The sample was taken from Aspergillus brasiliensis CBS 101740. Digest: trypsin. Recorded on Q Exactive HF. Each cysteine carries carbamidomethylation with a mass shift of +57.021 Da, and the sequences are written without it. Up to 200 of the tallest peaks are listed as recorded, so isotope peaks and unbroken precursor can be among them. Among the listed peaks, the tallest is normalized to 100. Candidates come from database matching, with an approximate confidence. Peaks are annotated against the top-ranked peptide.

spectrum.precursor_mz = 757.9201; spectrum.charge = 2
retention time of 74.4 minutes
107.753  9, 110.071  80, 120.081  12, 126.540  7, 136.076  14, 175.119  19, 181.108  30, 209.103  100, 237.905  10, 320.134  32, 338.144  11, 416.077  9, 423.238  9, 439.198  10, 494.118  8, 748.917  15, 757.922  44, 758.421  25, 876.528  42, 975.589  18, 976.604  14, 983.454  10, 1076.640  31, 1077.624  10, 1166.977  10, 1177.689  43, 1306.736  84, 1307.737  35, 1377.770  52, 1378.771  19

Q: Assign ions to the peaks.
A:
b2 209.103
y12 1306.736
imm. H 110.071
y13 1377.770
parent 2+ 757.922
y11 1177.689
y8 876.528
y12 13C 1307.737
b3-H2O 320.134
y10 1076.640
a2 181.108
parent 2+ 13C 758.421
y1 175.119
y13 13C 1378.771
y9 975.589
parent-H2O 2+ 748.917
imm. F 120.081
b3 338.144
b4 439.198

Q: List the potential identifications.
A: HAETTVSAFLGLLR 0.99

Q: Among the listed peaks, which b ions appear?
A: b2, b3 and b4.

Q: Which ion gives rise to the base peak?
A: Peak at m/z 209.103, assigned b2: the first 2 residues (HA), charge 1+.

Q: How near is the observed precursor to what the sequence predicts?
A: Since the calculated m/z is 757.9199, the error works out to +0.2 ppm.

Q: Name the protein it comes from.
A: Nephrocystin 3-like N-terminal domain-containing protein (ASPBRDRAFT_162737, A0A1L9U5M6), residues 400 to 413.